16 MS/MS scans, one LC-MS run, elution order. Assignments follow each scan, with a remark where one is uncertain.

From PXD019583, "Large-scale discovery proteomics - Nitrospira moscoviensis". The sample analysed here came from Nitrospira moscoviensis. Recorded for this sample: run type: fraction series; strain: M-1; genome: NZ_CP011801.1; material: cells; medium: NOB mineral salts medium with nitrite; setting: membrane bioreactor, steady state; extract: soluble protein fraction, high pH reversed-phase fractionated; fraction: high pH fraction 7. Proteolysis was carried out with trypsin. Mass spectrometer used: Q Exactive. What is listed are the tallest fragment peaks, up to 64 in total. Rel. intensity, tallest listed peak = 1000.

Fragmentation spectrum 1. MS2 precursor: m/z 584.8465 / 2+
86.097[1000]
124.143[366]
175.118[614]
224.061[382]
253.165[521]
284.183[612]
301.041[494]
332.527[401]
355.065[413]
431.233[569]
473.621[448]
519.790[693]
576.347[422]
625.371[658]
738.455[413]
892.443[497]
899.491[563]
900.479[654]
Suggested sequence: LRQNLIAQGR - 90%
Molecular formula: C49H89N19O14; Order taken from the database: L1-R2, Q3-L5, A7-G9
Fragment annotation:
86.097 imm. L/I
175.118 y1
253.165 b2-NH3
431.233 y4
519.790 y9-NH3++
625.371 b5
738.455 b6
899.491 y8

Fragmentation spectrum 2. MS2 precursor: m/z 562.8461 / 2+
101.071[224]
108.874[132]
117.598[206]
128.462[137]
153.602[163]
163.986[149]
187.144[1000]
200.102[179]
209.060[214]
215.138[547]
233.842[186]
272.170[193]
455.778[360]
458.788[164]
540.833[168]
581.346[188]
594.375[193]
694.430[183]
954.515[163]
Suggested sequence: TLAQLAVRPR - 60% / other - 40%
Fragment annotation:
101.071 imm. Q
187.144 a2
200.102 int AQ
215.138 b2
272.170 y2
455.778 y8++
581.346 y5-NH3
694.430 y6-NH3

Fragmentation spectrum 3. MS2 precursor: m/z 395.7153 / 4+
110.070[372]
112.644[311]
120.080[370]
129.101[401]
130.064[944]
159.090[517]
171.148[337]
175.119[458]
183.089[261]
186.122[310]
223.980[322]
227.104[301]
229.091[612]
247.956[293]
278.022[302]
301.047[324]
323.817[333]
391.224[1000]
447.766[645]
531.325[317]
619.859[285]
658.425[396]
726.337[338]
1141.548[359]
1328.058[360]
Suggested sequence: NNVAWTIAELHRR - 90%
Molecular formula: C69H110N24O19; Order taken from the database: V3-T6, A8-R12
Fragment annotation:
110.070 imm. H
159.090 imm. W
175.119 y1
229.091 b2
391.224 y6++
447.766 y7++

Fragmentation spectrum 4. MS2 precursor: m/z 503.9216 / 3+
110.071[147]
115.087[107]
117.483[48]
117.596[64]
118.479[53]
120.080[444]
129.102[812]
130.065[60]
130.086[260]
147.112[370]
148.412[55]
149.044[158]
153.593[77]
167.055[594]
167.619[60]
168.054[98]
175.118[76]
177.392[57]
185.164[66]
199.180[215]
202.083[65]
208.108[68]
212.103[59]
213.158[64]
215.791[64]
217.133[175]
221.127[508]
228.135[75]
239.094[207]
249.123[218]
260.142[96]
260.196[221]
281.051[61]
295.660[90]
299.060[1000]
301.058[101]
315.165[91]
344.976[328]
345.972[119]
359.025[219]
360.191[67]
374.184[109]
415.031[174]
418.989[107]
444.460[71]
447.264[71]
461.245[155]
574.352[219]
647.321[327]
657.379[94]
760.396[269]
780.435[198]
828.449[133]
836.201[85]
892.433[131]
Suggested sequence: MKNPFGNM[Oxidation]SNILK - 90%
Molecular formula: C65H108N18O19S2; Order taken from the database: M1-K2, P4-M8, S9-I11
Fragment annotation:
120.080 imm. F
129.102 y1-H2O
130.086 y1-NH3
147.112 y1
260.142 b2
260.196 y2
374.184 b3
574.352 y5
828.449 y8-CH4SO

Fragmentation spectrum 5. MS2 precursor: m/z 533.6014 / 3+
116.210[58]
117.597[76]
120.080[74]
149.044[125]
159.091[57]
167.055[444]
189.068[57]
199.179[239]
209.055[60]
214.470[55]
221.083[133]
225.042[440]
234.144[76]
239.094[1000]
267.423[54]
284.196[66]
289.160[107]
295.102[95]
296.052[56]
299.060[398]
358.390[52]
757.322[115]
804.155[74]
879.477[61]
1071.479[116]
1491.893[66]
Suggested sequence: LLGMLGASVSHEDNR - 90%
Molecular formula: C66H111N21O23S; Order taken from the database: L1-G3, M4-L5, G6-V9, S10-D13, N14-R15
Fragment annotation:
199.179 a2
284.196 b3
289.160 y2
757.322 y6
1071.479 y10

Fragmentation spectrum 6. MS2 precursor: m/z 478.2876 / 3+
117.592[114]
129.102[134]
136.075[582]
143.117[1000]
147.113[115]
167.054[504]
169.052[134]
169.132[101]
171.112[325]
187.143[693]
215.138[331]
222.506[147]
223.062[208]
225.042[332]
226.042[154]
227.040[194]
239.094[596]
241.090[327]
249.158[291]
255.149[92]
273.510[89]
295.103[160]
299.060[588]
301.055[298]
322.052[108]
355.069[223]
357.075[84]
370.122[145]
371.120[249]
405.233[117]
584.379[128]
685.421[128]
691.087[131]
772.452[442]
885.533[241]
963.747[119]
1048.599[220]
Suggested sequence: AVTLYLSTLRAPK - 90%
Molecular formula: C66H113N17O18; Order taken from the database: A1-V2, T3-L4, L9-P12
Fragment annotation:
129.102 y1-H2O
136.075 imm. Y
143.117 a2
147.113 y1
171.112 b2
584.379 y5
685.421 y6
772.452 y7
885.533 y8
1048.599 y9

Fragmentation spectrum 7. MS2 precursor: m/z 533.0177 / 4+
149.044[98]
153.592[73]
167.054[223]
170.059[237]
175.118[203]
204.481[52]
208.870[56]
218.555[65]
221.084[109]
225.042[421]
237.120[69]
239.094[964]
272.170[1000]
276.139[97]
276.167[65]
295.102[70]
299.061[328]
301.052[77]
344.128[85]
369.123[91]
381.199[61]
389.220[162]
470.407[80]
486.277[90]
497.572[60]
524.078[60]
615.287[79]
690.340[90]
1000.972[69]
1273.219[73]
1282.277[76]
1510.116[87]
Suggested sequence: M[Oxidation]KLPIFLDNHSTTPMDPR - 90%
Molecular formula: C93H149N25O28S2; Order taken from the database: M1-K2, I5-T13, P14-D16
Fragment annotation:
175.118 y1
272.170 y2
276.139 b2
344.128 int PMD
389.220 b3
486.277 b4
615.287 y5

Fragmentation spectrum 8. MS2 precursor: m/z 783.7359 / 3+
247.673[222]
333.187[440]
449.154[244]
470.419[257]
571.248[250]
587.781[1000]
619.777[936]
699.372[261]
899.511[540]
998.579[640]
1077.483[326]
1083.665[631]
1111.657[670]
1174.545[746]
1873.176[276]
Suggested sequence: VFRPQSIAVLPPM[Oxidation]ASQYDSAR - 90%
Molecular formula: C104H165N29O31S; Order taken from the database: V1-A8, P12-D18, S19-R21
Fragment annotation:
333.187 y3
571.248 y10++
587.781 y11-CH4SO++
619.777 y11++
899.511 b8
998.579 b9
1083.665 a10
1111.657 b10
1174.545 y11-CH4SO

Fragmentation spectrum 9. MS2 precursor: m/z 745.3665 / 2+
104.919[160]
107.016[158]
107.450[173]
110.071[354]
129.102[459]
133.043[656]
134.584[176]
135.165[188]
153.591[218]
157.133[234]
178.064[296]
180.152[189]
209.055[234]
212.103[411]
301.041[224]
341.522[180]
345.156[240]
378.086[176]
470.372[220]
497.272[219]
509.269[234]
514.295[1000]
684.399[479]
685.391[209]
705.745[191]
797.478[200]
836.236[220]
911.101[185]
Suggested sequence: ALC[Carbamidomethyl]C[Carbamidomethyl]GMIGLPNVGK - 90%
Molecular formula: C62H108N18O18S3; Order taken from the database: A1-C3, C4-M6, G8-L9, P10-K14
Fragment annotation:
129.102 y1-H2O
133.043 imm. C(cam)
157.133 a2
345.156 b3
497.272 y5-NH3
514.295 y5
684.399 y7
797.478 y8

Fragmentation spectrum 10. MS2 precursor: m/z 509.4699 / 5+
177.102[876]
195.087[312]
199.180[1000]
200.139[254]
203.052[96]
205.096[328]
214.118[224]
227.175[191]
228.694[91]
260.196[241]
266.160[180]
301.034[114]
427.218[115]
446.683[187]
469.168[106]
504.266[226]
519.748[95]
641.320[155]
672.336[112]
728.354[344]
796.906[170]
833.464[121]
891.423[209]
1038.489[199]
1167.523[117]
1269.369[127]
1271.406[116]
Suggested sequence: LIGFVNLGHKPSLEFYSHDELK - 90%
Molecular formula: C119H179N29O33; Order taken from the database: G3-H9, K10-L13, D19-E20, L21-K22
Fragment annotation:
177.102 int GF-CO
195.087 int GH
199.180 a2
205.096 int GF
214.118 int VN
227.175 b2
260.196 y2
266.160 int HK
427.218 int PSLE
469.168 int SHDE
504.266 y4
519.748 y8++
641.320 y5
728.354 y6
796.906 y13++
891.423 y7
1038.489 y8
1167.523 y9

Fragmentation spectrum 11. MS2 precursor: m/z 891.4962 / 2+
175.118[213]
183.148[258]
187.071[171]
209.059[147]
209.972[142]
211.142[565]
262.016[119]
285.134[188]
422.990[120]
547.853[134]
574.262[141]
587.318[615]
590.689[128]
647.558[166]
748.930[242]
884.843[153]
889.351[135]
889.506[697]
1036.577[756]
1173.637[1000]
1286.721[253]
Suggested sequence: EGVPLIHFGTGTTAILR - 90%
Molecular formula: C81H132N22O23; Order taken from the database: E1-G2, P4-L5, G9-L16
Fragment annotation:
175.118 y1
183.148 int PL-CO
187.071 b2
211.142 int PL
285.134 int HF
587.318 y11++
748.930 y14++
889.506 y9
1036.577 y10
1173.637 y11
1286.721 y12

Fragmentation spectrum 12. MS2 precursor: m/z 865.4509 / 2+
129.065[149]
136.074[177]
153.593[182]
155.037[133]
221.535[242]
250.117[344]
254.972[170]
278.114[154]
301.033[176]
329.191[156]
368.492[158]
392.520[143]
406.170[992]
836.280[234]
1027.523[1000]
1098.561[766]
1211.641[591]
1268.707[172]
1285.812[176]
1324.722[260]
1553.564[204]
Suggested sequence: NYQIIAPTTWNVGPR - 90%
Molecular formula: C79H120N22O22; Order taken from the database: N1-Y2, P7-V12, G13-R15
Fragment annotation:
136.074 imm. Y
250.117 a2
278.114 b2
329.191 y3
406.170 b3
1027.523 y9
1098.561 y10
1211.641 y11
1324.722 y12

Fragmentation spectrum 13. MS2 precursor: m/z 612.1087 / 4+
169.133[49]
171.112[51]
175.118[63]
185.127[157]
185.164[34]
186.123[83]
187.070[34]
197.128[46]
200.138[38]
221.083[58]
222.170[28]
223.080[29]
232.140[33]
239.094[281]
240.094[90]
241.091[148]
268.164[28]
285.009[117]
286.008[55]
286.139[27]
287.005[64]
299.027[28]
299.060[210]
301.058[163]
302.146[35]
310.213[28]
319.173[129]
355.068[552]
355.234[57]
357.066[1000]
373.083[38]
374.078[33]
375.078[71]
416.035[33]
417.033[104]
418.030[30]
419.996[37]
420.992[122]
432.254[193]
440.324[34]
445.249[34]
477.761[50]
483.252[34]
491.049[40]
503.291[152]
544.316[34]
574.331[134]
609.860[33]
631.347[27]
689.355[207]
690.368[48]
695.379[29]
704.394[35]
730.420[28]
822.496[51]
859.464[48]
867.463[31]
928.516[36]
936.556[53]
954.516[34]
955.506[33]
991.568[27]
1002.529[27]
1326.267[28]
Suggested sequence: ALIGLGKPGEAKPVLAAGIDAALSGR - 90%
Molecular formula: C109H189N31O32; Order taken from the database: A1-L2, I3-G4, L5-E10, A11-A17
Fragment annotation:
175.118 y1
185.127 b2
232.140 y2
286.139 int GID
302.146 y3-NH3
310.213 int PVL
319.173 y3
355.234 b4
432.254 y4
483.252 int PGEAK
503.291 y5
574.331 y6
689.355 y7
822.496 b18++
859.464 y9
936.556 b10

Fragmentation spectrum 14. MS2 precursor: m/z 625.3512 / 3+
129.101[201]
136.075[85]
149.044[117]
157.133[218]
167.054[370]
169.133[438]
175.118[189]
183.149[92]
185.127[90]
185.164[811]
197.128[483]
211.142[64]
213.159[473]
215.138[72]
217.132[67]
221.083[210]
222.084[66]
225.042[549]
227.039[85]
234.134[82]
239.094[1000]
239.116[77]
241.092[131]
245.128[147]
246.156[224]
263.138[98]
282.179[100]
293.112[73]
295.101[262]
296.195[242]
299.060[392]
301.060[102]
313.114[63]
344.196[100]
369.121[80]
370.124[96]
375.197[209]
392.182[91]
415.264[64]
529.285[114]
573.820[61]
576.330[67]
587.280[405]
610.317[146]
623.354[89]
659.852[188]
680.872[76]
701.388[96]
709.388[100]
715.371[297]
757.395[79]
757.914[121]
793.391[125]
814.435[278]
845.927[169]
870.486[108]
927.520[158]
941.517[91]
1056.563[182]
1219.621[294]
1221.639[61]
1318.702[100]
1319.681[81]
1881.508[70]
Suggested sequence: IVFPVVYELVKPDEAR - 99%
Molecular formula: C89H140N20O24; Order taken from the database: I1-V2, P12-D13
Fragment annotation:
136.075 imm. Y
175.118 y1
185.164 a2
213.159 b2
246.156 y2
296.195 int PVV
344.196 int VFP
375.197 y3
392.182 int VYE
587.280 y5
610.317 y10++
659.852 y11++
701.388 int PVVYEL
709.388 y12++
715.371 y6
757.914 y13++
814.435 y7
927.520 y8
1056.563 y9
1219.621 y10
1318.702 y11

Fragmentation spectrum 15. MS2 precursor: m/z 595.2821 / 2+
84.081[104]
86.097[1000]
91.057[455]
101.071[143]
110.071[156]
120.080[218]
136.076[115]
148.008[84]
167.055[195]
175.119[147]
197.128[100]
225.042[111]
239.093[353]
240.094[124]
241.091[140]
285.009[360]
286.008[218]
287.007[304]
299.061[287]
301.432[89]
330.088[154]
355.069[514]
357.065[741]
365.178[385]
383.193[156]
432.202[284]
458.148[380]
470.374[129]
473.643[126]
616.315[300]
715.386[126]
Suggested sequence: C[Carbamidomethyl]WQVAIPC[Carbamidomethyl]R - 99%
Molecular formula: C51H80N16O13S2; Order taken from the database: C1-Q3, A5-I6, P7-C8
Fragment annotation:
86.097 imm. L/I
101.071 imm. Q
175.119 y1
432.202 y3
458.148 b3-NH3
616.315 y5
715.386 y6

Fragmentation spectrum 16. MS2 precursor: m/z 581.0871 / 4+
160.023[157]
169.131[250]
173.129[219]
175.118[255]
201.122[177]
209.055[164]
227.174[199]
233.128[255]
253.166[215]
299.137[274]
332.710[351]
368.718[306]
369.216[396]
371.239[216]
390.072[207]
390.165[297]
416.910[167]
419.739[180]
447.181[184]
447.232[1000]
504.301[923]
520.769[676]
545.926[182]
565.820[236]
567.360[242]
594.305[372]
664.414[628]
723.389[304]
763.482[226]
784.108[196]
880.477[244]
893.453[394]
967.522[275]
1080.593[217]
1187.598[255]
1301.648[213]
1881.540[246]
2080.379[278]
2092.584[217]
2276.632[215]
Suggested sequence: LSGPLLDRLDIHLDVPPVPVR - 90%
Molecular formula: C106H177N29O29; Order taken from the database: L1-S2, G3-D10, I11-D14, P17-V18, P19-V20
Fragment annotation:
173.129 a2
175.118 y1
201.122 b2
332.710 y6++
371.239 y3
567.360 y5
664.414 y6
763.482 y7
1080.593 b10